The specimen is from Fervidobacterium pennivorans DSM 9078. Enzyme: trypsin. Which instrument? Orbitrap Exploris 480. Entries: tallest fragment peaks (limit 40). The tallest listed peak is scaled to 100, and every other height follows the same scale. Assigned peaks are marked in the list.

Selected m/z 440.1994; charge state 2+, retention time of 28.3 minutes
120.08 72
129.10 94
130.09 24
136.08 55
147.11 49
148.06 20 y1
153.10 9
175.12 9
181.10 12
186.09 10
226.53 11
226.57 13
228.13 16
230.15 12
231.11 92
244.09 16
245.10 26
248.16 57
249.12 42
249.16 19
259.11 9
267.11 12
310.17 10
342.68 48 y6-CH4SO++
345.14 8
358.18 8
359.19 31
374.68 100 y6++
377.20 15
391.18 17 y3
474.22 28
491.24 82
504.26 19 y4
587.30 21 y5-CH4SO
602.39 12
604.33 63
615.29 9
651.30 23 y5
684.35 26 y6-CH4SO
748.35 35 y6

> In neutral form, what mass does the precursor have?
878.384 Da, the result of (m/z minus 1.00728) times 2.

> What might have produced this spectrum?
MPM[Oxidation]LKDE - 99%

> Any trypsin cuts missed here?
1, located after K5.